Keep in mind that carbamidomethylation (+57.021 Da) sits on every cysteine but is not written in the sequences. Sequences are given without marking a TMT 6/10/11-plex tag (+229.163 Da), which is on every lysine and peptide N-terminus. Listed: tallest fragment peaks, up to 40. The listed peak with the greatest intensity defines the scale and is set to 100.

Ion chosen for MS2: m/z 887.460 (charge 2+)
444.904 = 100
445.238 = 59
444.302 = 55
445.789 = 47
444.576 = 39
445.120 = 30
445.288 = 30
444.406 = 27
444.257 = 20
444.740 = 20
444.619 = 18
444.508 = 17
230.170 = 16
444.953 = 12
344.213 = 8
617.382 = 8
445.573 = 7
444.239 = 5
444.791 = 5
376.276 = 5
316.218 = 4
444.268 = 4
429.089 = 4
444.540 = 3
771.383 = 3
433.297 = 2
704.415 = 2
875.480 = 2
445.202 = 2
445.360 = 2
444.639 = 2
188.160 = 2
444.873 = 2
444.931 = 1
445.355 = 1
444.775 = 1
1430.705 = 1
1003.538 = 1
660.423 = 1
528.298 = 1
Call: NPSQDQGNSPSGK
P(correct): 0.90
Calculated mass: 1772.9059 Da | Explained intensity: 9% | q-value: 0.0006 | Specificity: one end was not made by the enzyme | Order not shown by the fragments: P2-S3, Q4-D5, G7-N8, P10-S11
Peak labels:
230.170 whole tag
316.218 a1+
344.213 b1+
376.276 y1+
433.297 y2+
528.298 b3+
617.382 y4+
704.415 y5+
771.383 b5+
875.480 y7+
1003.538 y8+
1430.705 y12+

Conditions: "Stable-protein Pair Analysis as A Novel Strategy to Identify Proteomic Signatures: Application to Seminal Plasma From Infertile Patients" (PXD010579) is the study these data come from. The biological source of the sample is Homo sapiens. Recorded for this sample: material: seminal plasma. enzyme=trypsin. How were the spectra acquired? On LTQ Orbitrap Velos, using HCD.